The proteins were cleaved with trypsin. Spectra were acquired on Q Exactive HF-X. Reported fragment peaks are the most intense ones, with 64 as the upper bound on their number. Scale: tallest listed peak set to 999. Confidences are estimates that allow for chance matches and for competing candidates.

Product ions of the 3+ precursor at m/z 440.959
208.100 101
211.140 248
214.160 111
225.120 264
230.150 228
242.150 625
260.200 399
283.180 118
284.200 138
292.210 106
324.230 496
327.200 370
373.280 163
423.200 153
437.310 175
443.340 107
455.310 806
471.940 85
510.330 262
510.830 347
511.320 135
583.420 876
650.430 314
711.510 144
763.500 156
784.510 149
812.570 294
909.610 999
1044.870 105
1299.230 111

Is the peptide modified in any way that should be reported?
None to report.

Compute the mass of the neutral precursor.
The expression (m/z − 1.00728) × 3 evaluates to 1319.855 Da.

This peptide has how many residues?
A total of 12 residues.

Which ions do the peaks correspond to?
{"909.610": "y8", "583.420": "y5", "455.310": "y8 2+", "242.150": "internal LQ", "324.230": "internal PII", "260.200": "y2", "327.200": "internal PTK", "510.830": "y9-NH3 2+", "812.570": "y7", "510.330": "y9-H2O 2+", "230.150": "internal TK", "437.310": "internal PIIL", "373.280": "y3", "711.510": "y6", "284.200": "b3", "292.210": "y5 2+"}

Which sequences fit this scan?
GLLQPTKPIILK (99%)

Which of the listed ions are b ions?
b3.